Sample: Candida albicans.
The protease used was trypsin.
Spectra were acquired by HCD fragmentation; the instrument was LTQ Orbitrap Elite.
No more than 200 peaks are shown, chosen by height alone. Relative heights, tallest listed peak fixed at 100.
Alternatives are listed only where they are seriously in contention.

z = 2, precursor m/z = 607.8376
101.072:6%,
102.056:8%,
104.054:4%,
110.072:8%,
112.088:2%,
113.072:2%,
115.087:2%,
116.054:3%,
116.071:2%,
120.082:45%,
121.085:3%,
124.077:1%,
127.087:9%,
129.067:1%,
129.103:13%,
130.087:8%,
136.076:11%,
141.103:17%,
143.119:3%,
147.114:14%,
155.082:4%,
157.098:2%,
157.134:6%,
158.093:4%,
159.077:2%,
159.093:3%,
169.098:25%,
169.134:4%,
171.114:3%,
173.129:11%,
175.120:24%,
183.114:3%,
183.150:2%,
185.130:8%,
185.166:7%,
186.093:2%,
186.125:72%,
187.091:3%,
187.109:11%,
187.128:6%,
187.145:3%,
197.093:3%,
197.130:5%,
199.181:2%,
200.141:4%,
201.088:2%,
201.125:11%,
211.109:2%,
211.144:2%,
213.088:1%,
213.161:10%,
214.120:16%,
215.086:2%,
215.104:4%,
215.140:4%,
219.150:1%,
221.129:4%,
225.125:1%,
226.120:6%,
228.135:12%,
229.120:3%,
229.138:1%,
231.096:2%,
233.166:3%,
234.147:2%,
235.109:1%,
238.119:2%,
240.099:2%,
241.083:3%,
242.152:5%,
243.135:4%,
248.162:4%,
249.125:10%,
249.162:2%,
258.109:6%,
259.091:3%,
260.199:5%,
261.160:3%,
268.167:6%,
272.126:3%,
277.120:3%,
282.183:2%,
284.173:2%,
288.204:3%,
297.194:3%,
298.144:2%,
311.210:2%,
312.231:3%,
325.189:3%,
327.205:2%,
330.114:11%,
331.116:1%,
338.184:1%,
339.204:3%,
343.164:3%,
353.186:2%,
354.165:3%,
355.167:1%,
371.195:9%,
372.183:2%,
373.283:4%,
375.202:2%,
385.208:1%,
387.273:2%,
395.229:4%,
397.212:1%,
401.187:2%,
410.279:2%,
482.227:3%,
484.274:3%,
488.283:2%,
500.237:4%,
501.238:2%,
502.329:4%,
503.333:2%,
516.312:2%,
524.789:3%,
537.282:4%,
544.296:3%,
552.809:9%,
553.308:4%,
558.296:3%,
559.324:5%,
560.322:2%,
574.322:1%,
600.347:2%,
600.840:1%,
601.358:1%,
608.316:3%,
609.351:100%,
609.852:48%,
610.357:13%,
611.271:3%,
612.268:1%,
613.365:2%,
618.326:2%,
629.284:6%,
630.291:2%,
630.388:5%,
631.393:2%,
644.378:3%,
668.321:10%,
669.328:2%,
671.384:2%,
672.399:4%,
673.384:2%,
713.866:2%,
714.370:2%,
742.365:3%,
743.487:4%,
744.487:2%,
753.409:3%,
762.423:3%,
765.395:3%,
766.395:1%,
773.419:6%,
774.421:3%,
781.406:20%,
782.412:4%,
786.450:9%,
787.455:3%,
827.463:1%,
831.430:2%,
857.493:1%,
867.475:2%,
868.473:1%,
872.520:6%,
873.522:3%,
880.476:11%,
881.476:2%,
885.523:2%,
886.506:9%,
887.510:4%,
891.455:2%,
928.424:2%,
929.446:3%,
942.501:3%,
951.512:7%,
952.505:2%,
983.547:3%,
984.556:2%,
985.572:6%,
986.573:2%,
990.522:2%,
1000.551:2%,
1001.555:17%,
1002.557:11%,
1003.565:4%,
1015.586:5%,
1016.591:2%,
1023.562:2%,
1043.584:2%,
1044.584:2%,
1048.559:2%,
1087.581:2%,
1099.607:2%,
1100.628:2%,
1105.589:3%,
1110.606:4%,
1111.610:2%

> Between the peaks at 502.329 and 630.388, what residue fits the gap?
The difference is 128.059, which corresponds to glutamine (Q), residue mass 128.059.

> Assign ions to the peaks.
y1 at 147.11, y2 at 260.20, y3 at 373.28, y4 at 502.33, y5 at 630.39, y7 at 872.52, y8 at 1001.56, y9 at 1100.63, b2 at 214.12, b3 at 343.16, y1-H2O at 129.10, y1-NH3 at 130.09, y5-NH3 at 613.37, y8-H2O at 983.55, b2-NH3 at 197.09, a2 at 186.13, internal-EIQ-H2O at 353.19, internal-EIQ at 371.20, internal-EEIQ at 500.24, imm(Q) at 101.07, imm(E) at 102.06, a2+i at 187.13, internal-EEIQ+i at 501.24, y4+i at 503.33, y5+i at 631.39, y7+i at 873.52, y8-H2O+i at 984.56, y8+i at 1002.56, y8+2i at 1003.57

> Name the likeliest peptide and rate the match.
NVEEIQELIK [very strong]
Looks chimeric with: INVLEQELVR/2 at m/z 606.85, with y1 at 175.12, b2 at 228.14, b3 at 327.21, y3 at 387.27, y5 at 644.38, y6 at 773.42, y7 at 886.51, y8 at 985.57